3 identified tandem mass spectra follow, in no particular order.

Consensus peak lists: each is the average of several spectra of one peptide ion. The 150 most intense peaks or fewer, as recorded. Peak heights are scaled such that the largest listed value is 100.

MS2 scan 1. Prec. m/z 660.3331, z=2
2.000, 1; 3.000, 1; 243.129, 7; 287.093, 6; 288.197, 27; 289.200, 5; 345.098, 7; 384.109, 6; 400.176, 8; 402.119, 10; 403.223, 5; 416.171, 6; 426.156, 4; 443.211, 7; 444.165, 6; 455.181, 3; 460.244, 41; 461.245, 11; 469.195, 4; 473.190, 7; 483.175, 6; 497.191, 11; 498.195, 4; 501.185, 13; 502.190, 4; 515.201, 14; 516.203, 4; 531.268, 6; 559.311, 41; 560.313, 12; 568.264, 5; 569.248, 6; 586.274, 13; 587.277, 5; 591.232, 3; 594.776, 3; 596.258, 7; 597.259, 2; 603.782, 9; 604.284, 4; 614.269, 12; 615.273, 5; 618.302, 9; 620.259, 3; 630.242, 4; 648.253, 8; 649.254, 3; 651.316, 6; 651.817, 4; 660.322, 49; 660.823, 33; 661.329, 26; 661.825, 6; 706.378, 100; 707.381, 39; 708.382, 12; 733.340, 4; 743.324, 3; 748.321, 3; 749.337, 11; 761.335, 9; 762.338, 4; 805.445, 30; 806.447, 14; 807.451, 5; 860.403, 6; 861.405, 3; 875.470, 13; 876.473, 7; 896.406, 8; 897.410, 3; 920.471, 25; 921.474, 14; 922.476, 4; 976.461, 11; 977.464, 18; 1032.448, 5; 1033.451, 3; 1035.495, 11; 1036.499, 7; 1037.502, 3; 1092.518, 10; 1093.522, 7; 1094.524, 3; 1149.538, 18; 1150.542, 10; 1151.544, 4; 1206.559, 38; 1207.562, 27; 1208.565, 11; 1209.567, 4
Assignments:
287.093	int. GGGD
288.197	y2
289.200	y2 iso1
345.098	int. GGDD
400.176	b5
403.223	y3
460.244	y4
461.245	y4 iso1
497.191	b6-H2O
498.195	b6-H2O iso1
515.201	b6
516.203	b6 iso1
559.311	y5
560.313	y5 iso1
586.274	a7
587.277	a7 iso1
594.776	y12-H2O(2+)
596.258	b7-H2O
597.259	b7-H2O iso1
603.782	y12(2+)
604.284	y12(2+) iso1
614.269	b7
615.273	b7 iso1
651.316	precursor-H2O(2+)
651.817	precursor-H2O(2+) iso1
660.322	precursor(2+)
660.823	precursor(2+) iso1
661.329	precursor(2+) iso2
661.825	precursor(2+) iso3
706.378	y6
707.381	y6 iso1
708.382	y6 iso2
733.340	a8
743.324	b8-H2O
761.335	b8
762.338	b8 iso1
805.445	y7
806.447	y7 iso1
807.451	y7 iso2
860.403	b9
861.405	b9 iso1
920.471	y8
921.474	y8 iso1
922.476	y8 iso2
1032.448	b11
1033.451	b11 iso1
1035.495	y9
1036.499	y9 iso1
1037.502	y9 iso2
1092.518	y10
1093.522	y10 iso1
1094.524	y10 iso2
1149.538	y11
1150.542	y11 iso1
1151.544	y11 iso2
1206.559	y12
1207.562	y12 iso1
1208.565	y12 iso2
1209.567	y12 iso3
Hits:
* IGGGDDVFVGDIR [near certain]
Modified residues: none

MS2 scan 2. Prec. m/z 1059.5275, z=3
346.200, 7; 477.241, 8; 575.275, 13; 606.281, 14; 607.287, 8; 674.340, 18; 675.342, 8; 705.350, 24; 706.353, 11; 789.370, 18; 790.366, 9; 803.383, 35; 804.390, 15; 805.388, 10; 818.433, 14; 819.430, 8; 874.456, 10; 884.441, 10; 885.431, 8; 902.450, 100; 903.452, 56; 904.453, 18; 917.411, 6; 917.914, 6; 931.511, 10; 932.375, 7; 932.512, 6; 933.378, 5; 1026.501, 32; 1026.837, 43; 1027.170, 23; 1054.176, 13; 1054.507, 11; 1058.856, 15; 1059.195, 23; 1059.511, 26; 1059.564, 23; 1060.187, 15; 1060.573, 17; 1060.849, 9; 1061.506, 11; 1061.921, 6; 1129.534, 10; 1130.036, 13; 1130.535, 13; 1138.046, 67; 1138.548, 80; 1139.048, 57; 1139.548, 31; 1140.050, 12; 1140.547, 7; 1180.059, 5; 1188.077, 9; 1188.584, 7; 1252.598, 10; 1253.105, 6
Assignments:
346.200	y3
477.241	y4
575.275	b5
606.281	y5
607.287	y5 iso1
674.340	b6
675.342	b6 iso1
705.350	y6
706.353	y6 iso1
803.383	b7
804.390	b7 iso1
805.388	b7 iso2
818.433	y7
819.430	y7 iso1
874.456	a8
884.441	b8-H2O
885.431	b8-H2O iso1
902.450	b8
903.452	b8 iso1
904.453	b8 iso2
931.511	y8
932.512	y8 iso1
1059.511	precursor(3+)
1129.534	y21-NH3(2+)
1130.036	y21-NH3(2+) iso1
1130.535	y21-NH3(2+) iso2
1138.046	y21(2+)
1138.548	y21(2+) iso1
1139.048	y21(2+) iso2
1139.548	y21(2+) iso3
Hits:
* IADQFVEVPGGTNNNNYANVQLIVEMAQK [very likely]
Modified residues: none

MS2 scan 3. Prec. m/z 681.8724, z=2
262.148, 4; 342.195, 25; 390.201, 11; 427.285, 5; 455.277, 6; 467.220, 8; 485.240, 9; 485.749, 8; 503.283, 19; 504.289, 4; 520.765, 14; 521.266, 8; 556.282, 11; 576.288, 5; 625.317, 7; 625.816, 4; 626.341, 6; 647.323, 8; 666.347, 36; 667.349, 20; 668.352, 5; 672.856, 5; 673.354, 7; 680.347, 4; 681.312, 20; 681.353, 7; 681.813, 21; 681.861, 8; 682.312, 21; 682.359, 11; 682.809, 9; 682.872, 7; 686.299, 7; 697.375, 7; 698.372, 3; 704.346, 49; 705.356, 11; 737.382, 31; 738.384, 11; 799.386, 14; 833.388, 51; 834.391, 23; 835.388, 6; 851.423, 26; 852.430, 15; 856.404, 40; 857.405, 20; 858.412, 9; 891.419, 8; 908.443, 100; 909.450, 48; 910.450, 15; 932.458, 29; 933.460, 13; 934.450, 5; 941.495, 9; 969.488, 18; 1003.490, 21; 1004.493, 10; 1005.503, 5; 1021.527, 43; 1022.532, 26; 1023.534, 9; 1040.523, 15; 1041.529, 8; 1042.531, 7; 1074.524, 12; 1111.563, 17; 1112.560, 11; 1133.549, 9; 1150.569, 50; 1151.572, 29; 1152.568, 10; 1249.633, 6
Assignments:
262.148	y2
342.195	b3
390.201	y3
427.285	a4
455.277	b4
503.283	y4
504.289	y4 iso1
625.317	y11(2+)
625.816	y11(2+) iso1
626.341	b6
666.347	y5
667.349	y5 iso1
668.352	y5 iso2
672.856	precursor-H2O(2+)
673.354	precursor-NH3(2+)
681.861	precursor(2+)
682.359	precursor(2+) iso1
682.872	precursor(2+) iso2
697.375	b7
698.372	b7 iso1
737.382	y6
738.384	y6 iso1
851.423	y7
852.430	y7 iso1
891.419	y8-NH3
908.443	y8
909.450	y8 iso1
910.450	y8 iso2
1021.527	y9
1022.532	y9 iso1
1023.534	y9 iso2
1133.549	y10-NH3
1150.569	y10
1151.572	y10 iso1
1152.568	y10 iso2
1249.633	y11
Hits:
* IVELGNAYIQSR [near certain]
Modified residues: none

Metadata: Species of origin: Zea mays. Ions fragmented via CID.